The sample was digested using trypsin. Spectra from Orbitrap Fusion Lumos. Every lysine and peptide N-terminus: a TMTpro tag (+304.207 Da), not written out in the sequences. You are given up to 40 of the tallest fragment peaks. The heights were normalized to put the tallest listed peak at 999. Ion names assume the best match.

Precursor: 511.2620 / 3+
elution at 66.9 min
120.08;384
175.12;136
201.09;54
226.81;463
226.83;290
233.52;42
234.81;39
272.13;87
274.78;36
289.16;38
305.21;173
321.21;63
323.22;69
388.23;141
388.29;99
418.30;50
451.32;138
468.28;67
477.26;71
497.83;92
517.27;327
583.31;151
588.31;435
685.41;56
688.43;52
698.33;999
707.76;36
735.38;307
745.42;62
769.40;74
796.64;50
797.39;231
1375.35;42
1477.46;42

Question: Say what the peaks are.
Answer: imm. F = 120.08 | y1 = 175.12 | internal-AE = 201.09 | y2-17 = 272.13 | y2 = 289.16 | cleaved tag = 305.21 | y3 = 388.23 | b1 = 468.28 | y4 = 517.27 | b2 = 583.31 | y5 = 588.31 | b3 = 698.33 | y6 = 735.38 | a4 = 769.40 | b4 = 797.39

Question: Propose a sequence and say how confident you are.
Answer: YDDVFAEVNR
Estimated confidence: near certain, 99%
Other possibilities: nothing close

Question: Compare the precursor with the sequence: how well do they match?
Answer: With a calculated m/z of 511.2619, the error comes to +0.2 ppm.

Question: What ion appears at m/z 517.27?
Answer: The peak at m/z 517.27 is y4: the last 4 residues (EVNR), charge 1+.

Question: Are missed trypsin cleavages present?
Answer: None.